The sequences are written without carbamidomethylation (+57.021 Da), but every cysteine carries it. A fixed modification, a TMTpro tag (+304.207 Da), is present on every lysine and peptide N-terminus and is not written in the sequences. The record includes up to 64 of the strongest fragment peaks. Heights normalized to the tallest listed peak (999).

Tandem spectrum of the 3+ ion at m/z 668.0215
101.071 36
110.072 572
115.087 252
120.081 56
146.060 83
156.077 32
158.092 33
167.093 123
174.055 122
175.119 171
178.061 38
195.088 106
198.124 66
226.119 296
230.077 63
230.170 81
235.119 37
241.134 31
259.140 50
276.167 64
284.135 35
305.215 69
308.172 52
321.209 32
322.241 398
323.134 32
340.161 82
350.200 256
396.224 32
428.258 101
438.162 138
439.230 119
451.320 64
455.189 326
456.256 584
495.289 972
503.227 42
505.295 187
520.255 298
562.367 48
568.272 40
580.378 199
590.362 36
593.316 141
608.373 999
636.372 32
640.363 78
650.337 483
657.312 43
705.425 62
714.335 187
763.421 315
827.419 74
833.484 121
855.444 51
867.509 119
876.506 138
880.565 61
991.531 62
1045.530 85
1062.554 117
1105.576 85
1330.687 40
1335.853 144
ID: W[Trp->Kynurenin]LPQNDLLGHPM[Oxidation]TR - 65% / W[Trp->Kynurenin]LPQNDLLGHP[Oxidation]MTR - 25%
Marked peaks, taking the likeliest candidate: 101.07 immonium Q, 110.07 immonium H, 158.09 y1-NH3, 167.09 internal GH-CO, 175.12 y1, 195.09 internal GH, 198.12 internal PQ-CO, 226.12 internal PQ, 230.08 internal ND, 235.12 internal HP, 259.14 y2-NH3, 276.17 y2, 305.22 intact tag, 308.17 internal LGH, 340.16 internal PQN, 455.19 internal PQND, 456.26 y4-CH4SO, 495.29 b1, 503.23 y4-NH3, 520.26 y4, 568.27 internal PQNDL, 580.38 a2, 590.36 b2-H2O, 593.32 y5-CH4SO, 608.37 b2, 650.34 y6-CH4SO, 657.31 y5, 705.43 b3, 714.34 y6, 763.42 y7-CH4SO, 827.42 y7, 833.48 b4, 876.51 y8-CH4SO, 991.53 y9-CH4SO, 1045.53 b6-NH3, 1062.55 b6, 1105.58 y10-CH4SO, 1330.69 y12-CH4SO

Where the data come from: Sample: Homo sapiens. Conditions of this sample: strain: HepaRG. Protease for the digest: trypsin.